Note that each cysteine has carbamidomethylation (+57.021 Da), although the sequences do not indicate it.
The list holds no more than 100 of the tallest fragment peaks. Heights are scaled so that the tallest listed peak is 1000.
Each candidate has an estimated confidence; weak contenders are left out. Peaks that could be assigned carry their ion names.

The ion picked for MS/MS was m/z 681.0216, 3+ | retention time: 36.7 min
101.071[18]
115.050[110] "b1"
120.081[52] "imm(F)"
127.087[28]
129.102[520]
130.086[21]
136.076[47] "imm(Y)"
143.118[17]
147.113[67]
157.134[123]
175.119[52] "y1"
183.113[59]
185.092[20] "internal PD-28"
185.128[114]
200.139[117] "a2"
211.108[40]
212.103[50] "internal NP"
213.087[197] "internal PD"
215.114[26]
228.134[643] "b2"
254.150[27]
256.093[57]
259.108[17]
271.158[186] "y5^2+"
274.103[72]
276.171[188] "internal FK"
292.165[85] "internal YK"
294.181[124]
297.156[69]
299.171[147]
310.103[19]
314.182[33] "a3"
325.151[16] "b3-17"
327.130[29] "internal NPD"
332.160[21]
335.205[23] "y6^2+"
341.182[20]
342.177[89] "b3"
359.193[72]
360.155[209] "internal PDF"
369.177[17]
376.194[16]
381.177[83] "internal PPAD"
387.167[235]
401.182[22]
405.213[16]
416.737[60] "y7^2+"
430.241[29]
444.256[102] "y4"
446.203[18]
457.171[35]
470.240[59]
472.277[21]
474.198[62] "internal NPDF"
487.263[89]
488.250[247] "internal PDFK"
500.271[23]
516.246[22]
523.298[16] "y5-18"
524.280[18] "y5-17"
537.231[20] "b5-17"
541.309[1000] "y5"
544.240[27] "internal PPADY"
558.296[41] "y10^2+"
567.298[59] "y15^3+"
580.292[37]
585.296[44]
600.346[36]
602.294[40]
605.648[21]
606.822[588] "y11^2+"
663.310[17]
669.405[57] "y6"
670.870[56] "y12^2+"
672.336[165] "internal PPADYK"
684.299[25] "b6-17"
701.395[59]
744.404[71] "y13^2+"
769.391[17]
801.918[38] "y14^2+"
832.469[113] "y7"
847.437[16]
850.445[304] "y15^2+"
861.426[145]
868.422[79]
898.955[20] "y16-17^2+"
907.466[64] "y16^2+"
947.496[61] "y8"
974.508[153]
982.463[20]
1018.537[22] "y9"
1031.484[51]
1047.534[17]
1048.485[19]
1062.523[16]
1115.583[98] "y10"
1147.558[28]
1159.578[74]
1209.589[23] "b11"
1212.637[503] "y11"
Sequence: (+43.01)-ALNPDFKPPADYKPPATR
Posterior probability: 99%
Not ruled out: none in contention
Chemical formula: C93H141N25O27; Mass error: +0.0 ppm; Source protein: Splicing factor 1 (SF1, Q15637); Residues: 118-135; Organism: Homo sapiens; Observed mass: 2040.043 Da; Order not fixed by the main ion series: P15-T17

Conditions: Sample: Homo sapiens. Sample conditions: clinical group: histologically normal; time: adult; material: CD4+ T cells; extract: basic reversed-phase peptide fractionation; method: basic reversed-phase fractionation, LTQ Orbitrap Velos; fraction: 08. Which fragmentation method? HCD.